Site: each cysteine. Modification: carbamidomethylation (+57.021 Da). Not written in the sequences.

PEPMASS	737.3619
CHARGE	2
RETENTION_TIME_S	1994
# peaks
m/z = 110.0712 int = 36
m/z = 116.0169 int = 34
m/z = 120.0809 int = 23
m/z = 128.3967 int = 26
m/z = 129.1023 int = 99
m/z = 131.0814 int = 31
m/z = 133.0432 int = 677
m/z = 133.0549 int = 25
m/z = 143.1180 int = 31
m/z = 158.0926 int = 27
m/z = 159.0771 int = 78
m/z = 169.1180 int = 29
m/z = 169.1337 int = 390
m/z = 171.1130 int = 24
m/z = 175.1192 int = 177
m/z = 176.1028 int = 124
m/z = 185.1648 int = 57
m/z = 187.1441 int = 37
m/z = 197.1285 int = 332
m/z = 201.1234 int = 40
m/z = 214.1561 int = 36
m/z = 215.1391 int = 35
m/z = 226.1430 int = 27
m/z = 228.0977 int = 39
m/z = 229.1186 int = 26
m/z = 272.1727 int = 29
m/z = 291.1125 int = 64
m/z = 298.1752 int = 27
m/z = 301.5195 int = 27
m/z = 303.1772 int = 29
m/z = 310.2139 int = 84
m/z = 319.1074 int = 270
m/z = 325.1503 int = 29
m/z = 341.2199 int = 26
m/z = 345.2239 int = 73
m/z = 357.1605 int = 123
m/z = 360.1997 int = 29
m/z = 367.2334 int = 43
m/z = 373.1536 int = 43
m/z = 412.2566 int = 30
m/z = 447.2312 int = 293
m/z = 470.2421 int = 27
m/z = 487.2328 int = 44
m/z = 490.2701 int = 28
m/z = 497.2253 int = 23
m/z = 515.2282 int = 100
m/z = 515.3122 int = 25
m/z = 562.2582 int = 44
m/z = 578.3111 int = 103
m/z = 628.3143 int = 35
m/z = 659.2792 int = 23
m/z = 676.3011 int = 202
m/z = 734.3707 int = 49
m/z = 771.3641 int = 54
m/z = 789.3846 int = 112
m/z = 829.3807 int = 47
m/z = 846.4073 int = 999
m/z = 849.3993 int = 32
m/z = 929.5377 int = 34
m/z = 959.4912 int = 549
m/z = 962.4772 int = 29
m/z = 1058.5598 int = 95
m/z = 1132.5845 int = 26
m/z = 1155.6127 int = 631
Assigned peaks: y9 at 846.4073, Imm-C(cam) at 133.0432, y12 at 1155.6127, y10 at 959.4912, int. PV-CO at 169.1337, int. PV at 197.1285, y5 at 447.2312, b3 at 319.1074, y7 at 676.3011, y1 at 175.1192, int. CPV at 357.1605, y8 at 789.3846, y12²⁺ at 578.3111, b5 at 515.2282, y11 at 1058.5598, int. PVI at 310.2139, b2 at 159.0771, a3 at 291.1125, y9-NH3 at 829.3807, y6 at 562.2582, a5 at 487.2328, int. PVIG at 367.2334, b6 at 628.3143, a2 at 131.0814, int. IG-CO at 143.1180, y3 at 303.1772, y4 at 360.1997, int. CPVI at 470.2421, y1-NH3 at 158.0926, int. IG at 171.1130, y7-NH3 at 659.2792
Peptide call: TGCPVIGINDSGGAR (0.99)
Molecular formula: C59H100N20O22S
Monoisotopic mass: 1472.7042 Da
Precursor error: +3.4 ppm
Intensity explained: 82%
Bond coverage: 12 of 14
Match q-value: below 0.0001
Order not shown by the fragments: T1-G2, G13-A14

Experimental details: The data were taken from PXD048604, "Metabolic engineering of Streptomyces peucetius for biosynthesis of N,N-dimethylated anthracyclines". The sample was taken from Streptomyces peucetius subsp. caesius. Peptides were generated by digestion with trypsin. MS instrument: Q Exactive HF | fragmentation: HCD.